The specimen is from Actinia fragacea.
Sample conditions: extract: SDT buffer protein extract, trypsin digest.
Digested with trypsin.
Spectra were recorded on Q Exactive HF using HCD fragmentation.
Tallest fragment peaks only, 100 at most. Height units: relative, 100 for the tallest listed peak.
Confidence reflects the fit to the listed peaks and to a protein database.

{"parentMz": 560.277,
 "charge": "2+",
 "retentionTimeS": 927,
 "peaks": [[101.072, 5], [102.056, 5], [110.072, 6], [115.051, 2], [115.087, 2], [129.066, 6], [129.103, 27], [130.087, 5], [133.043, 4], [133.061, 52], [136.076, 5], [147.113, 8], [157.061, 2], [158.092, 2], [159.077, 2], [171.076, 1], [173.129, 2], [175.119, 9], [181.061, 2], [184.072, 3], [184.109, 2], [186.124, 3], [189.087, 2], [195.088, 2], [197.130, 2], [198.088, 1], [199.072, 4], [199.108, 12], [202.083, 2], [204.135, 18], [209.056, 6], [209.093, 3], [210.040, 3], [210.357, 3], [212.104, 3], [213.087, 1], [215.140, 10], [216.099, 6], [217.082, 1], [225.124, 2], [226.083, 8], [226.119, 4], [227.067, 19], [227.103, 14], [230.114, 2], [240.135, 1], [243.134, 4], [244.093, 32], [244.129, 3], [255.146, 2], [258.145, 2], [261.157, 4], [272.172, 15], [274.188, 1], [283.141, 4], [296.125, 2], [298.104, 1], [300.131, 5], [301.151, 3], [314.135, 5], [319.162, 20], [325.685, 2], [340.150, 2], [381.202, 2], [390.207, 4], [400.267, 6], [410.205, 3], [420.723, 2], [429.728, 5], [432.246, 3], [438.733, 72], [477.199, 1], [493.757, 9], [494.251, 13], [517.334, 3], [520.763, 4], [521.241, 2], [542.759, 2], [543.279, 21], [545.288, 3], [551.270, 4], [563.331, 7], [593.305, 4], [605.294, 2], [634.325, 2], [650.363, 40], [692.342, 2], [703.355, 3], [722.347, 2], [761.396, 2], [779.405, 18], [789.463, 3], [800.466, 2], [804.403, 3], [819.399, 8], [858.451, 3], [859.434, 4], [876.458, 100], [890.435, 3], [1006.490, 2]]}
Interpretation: DQPESYKPR
Match probability: 99%
Modifications: none | Elemental formula: C48H74N14O17 | Calculated mass: 1118.5356 Da | Matched intensity: 59% | Cleavages seen: 7 of 8 | Protein: Gelsolin-like protein 1 (LOC116300251, A0A6P8IEX9) | Position in protein: 160-168 | Precursor neutral mass: 1118.539 Da
Annotation: y1 175.119, y2 272.172, y3 400.267, y4 563.331, y5 650.363, y5^2 325.685, y6 779.405, y6^2 390.207, y7 876.458, y7^2 438.733, b2 244.093, y1-NH3 158.092, y2-NH3 255.146, y6-H2O 761.396, y6-H2O^2 381.202, y7-H2O 858.451, y7-NH3 859.434, y7-H2O^2 429.728, y8-H2O^2 493.757, y8-NH3^2 494.251, b2-H2O 226.083, b2-NH3 227.067, a2 216.099, precursor-H2O^2 551.270, int ES-CO 189.087, int ES-H2O 199.072, int PE-CO 199.108, int PE-H2O 209.093, int ES 217.082, int QP 226.119, int PE 227.103, int PES-H2O 296.125, int PES 314.135, int PESY 477.199, int PESYK 605.294, imm. Q 101.072, imm. E 102.056, imm. Y 136.076